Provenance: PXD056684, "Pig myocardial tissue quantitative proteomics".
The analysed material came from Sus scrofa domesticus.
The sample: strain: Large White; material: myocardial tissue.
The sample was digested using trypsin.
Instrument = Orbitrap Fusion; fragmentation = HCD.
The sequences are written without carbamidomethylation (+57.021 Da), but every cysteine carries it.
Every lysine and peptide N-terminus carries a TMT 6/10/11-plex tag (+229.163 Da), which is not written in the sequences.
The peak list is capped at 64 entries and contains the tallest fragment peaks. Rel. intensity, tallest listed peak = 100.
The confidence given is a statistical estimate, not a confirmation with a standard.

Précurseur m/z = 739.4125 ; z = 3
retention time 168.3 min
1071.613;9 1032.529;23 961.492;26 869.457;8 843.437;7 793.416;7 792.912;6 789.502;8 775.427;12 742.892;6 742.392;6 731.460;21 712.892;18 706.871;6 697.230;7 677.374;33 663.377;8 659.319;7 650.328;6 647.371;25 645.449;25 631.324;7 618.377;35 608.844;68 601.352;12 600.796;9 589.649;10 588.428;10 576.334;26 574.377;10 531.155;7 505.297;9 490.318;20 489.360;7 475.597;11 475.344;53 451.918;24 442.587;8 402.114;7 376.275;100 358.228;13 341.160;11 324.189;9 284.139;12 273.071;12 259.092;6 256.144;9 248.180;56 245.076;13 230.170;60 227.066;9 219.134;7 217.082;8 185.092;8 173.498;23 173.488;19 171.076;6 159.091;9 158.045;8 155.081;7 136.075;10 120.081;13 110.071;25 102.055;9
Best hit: QFAAQAN(deam)AIGPWIQNK (confident, 98%)
Mods: deamidation on N7
Formula: C96[13C]8H160N24[15N]2O27
Mass error: +0.1 ppm
Explained intensity: 44%
Backbone bonds with an ion: 12 of 15
Protein: Actinin alpha 2 (ACTN2, A0A8D1QD64)
Location: 641-656
Neutral mass: 2215.216 Da
Stretches of unproven order: A6-N7, G10-W12
Peak labels: 120.081 = imm(F), 159.091 = imm(W), 230.170 = cleaved tag, 341.160 = internal GPW, 358.228 = b1, 376.275 = y1, 490.318 = y2, 505.297 = b2, 576.334 = b3, 601.352 = y3-NH3, 618.377 = y3, 647.371 = b4, 677.374 = y10-NH3^2, 712.892 = y11-NH3^2, 731.460 = y4, 775.427 = b5, 961.492 = b7, 1032.529 = b8, 1071.613 = y7